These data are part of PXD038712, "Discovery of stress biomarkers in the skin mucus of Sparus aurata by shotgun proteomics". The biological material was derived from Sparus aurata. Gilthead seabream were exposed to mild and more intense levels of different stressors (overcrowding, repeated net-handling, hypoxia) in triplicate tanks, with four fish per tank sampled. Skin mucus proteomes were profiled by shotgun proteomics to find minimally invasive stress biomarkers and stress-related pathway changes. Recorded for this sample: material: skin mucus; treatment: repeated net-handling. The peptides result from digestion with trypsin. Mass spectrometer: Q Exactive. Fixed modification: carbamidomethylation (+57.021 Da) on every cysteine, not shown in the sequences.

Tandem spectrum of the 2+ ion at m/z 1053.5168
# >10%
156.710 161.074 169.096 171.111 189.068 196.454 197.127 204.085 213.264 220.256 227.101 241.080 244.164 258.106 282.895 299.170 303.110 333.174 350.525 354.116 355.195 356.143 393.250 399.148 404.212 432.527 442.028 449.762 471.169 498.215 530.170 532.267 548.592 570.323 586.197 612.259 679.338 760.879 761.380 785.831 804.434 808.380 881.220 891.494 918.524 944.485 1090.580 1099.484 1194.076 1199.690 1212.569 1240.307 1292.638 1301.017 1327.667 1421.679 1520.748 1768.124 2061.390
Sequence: GIQEGTVESDAQVLFQAGEK, 99%
Molecular formula: C90H144N24O34
Calculated mass: 2105.0277 Da
Precursor error: -4.1 ppm
Share of listed intensity explained: 27%
Bonds covered: 11 of 19
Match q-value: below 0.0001
From protein: Annexin (ANXA5, A0A671YT50)
Residues: 168-187
Taxon: Sparus aurata
Stretches of unproven order: G1-I2, E4-T6, S9-D10, A11-Q12, V13-L14, G18-K20
Peaks accounted for: 1421.68 y13, 679.34 y6, 1292.64 y12, 1520.75 y14, 299.17 b3, 258.11 internal AGE, 404.21 y4, 532.27 y5, 891.49 y8, 1090.58 y10, 761.38 y14²⁺+i, 760.88 y14²⁺, 333.17 y3, 171.11 b2